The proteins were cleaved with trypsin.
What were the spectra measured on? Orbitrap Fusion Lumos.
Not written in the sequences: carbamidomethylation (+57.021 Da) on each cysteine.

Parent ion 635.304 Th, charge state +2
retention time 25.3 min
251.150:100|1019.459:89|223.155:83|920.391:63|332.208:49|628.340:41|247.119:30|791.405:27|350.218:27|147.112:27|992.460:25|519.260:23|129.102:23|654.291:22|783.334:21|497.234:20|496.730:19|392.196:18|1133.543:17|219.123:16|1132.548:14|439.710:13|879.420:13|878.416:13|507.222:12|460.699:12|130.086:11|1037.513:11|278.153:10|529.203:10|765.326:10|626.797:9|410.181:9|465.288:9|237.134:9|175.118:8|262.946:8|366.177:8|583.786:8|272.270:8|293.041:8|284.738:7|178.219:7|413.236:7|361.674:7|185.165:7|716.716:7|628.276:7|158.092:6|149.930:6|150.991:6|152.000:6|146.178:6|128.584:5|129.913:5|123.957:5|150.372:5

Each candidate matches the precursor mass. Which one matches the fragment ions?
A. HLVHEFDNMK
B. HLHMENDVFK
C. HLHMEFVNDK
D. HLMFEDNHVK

HLVHEFDNMK, candidate A.

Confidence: 0.99
Assignments:
129.10	y1-H2O
130.09	y1-NH3
147.11	y1
223.16	a2
237.13	internal VH
251.15	b2
278.15	y2
332.21	b3-H2O
350.22	b3
366.18	internal VHE
392.20	y3
439.71	b7 2+
460.70	y7 2+
496.73	b8 2+
497.23	b8 2+ isotope
507.22	y4
529.20	internal HEFD
626.80	prec-NH3 2+
654.29	y5
765.33	y6-H2O
783.33	y6
878.42	b7
879.42	b7 isotope
920.39	y7
992.46	b8
1019.46	y8
1132.55	y9
1133.54	y9 isotope